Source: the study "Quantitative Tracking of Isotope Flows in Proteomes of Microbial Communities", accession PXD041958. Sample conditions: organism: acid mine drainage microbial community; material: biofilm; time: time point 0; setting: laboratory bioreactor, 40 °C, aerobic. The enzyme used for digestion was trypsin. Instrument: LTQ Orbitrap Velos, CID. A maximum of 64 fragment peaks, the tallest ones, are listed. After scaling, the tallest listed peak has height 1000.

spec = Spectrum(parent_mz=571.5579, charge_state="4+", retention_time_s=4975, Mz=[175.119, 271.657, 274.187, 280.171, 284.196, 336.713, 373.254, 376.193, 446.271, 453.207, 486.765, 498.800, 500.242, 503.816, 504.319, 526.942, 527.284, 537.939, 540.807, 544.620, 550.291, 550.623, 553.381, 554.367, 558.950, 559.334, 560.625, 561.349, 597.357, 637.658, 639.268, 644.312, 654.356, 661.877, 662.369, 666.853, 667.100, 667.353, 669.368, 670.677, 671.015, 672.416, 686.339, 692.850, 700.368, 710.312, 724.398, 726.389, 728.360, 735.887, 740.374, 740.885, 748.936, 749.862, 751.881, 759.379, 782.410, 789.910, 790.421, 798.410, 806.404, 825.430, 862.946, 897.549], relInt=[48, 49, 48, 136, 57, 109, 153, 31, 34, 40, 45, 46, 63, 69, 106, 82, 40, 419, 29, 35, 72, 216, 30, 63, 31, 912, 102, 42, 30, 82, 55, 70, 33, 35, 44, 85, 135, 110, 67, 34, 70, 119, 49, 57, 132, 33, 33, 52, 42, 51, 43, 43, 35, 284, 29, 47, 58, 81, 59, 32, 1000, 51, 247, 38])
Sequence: ALDDMKAEGKLDPNLIWVVR
Posterior probability: 90%
Calculated mass: 2282.2093 Da; Precursor error: -3.0 ppm; Cleavages seen: 8 of 19; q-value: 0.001; Measured neutral mass: 2282.202 Da; Order not fixed by the main ion series: A1-L2, D3-D12, P13-N14
Fragment matches: b15 2+ at 806.404, y4 at 559.334, b15 3+ at 537.939, b14 2+ at 749.862, b16 2+ at 862.946, y3 at 373.254, y4 2+ at 280.171, y18 3+ at 700.368, y5 at 672.416, y5 2+ at 336.713, b17 3+ at 637.658, b12 2+ at 644.312, b18 3+ iso1 at 671.015, b14 3+ at 500.242, y4-NH3 2+ at 271.657, y2 at 274.187, y1 at 175.119, y8 2+ at 498.800, b18 3+ at 670.677